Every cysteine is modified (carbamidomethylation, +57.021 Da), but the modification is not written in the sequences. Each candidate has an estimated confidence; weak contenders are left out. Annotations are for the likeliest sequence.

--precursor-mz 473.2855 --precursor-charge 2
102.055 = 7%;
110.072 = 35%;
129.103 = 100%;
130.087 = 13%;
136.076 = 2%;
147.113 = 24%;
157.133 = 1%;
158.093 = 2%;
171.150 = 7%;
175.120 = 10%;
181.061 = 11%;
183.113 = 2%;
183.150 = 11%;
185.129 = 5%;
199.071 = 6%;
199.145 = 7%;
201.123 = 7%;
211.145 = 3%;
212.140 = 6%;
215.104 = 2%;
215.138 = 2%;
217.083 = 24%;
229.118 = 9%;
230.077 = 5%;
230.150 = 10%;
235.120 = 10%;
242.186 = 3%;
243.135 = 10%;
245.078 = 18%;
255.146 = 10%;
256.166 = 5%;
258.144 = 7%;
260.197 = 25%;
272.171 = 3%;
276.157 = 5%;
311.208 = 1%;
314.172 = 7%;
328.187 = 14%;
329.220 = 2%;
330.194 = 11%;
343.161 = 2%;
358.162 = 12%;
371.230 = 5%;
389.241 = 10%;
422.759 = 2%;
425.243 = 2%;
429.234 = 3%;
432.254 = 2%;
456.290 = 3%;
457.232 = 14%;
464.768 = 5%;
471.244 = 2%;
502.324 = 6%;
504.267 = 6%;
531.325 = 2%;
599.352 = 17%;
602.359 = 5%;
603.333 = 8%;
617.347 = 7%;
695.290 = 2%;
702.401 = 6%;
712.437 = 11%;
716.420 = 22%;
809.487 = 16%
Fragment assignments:
y1: 147.113
y2: 260.197
y3: 389.241
y4: 502.324
y5: 617.347
y6: 716.420
y7^2: 422.759
b2: 230.150
b3: 329.220
y1-H2O: 129.103
y1-NH3: 130.087
y2-H2O: 242.186
y3-H2O: 371.230
b2-H2O: 212.140
b3-H2O: 311.208
parent-NH3^2: 464.768
int. VDL: 328.187
int. DLE: 358.162
int. VDLE: 457.232
int. DLEL: 471.244
immonium E: 102.055
Top candidate: TKVDLELK [near certain, 99%]
Modified residues: none
Calculated monoisotopic mass: 944.5542 Da
Matched intensity: 48%
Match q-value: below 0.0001
Protein match: ATP synthase subunit d, mitochondrial (atp7, Q7SI16)
Location: 108-115
Protein's organism: Neurospora crassa
Neutral mass: 944.556 Da

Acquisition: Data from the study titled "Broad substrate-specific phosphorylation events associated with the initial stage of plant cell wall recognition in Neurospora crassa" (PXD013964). The sample comes from Neurospora crassa. Digestion of the proteins employed trypsin. Instrument used: Q Exactive.